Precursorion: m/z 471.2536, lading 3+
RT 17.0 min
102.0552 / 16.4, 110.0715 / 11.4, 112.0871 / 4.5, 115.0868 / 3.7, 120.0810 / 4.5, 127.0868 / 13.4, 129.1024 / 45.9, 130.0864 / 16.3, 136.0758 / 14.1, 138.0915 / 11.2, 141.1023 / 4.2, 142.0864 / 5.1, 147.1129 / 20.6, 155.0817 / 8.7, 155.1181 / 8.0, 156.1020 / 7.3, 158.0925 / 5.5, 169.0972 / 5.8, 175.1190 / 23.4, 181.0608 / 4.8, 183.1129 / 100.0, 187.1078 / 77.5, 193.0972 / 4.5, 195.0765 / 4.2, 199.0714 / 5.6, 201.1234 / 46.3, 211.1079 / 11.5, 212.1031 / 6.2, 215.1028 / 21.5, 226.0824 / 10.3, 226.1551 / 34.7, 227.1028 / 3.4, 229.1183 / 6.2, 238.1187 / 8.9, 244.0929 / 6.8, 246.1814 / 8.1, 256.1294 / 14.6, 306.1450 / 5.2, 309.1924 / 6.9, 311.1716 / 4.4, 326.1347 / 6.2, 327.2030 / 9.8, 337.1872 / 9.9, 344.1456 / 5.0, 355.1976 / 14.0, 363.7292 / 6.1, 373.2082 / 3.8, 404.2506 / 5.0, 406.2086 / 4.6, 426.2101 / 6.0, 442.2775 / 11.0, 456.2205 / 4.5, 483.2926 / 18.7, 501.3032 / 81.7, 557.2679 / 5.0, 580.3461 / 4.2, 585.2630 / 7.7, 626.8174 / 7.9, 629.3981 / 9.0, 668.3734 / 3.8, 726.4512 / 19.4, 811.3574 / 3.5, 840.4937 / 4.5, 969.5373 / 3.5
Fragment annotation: 147.1129 (y1 +K); 246.1814 (y2 +V); 404.2506 (y4 +GT); 501.3032 (y5 +P); 629.3981 (y6 +K); 726.4512 (y7 +P); 363.7292 (y7++); 840.4937 (y8 +N); 969.5373 (y9 +E); 229.1183 (b2 +EV); 344.1456 (b3 +D); 129.1024 (y1-H2O); 130.0864 (y1-NH3); 483.2926 (y5-H2O); 211.1079 (b2-H2O); 326.1347 (b3-H2O); 102.0552 (a1); 201.1234 (a2); 238.1187 (PGT-H2O internal); 256.1294 (PGT internal); 355.1976 (PGTV internal); 580.3461 (PKPGTV internal)
Top candidate: EVDVENPKPGTVK
Confidence: confident, 99%
Not ruled out: -
Formula: C61H102N16O22
Monoisotopic mass: 1410.7355 Da
Precursor mass error: +2.5 ppm
Bond coverage: 10 of 12
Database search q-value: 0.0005
Neutral mass: 1410.739 Da
Order not shown by the fragments: E1-V2, G10-T11

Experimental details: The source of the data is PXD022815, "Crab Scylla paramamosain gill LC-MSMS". The sample under study is from Scylla paramamosain. Digested with trypsin. Instrument and fragmentation method: Orbitrap Fusion Lumos, HCD.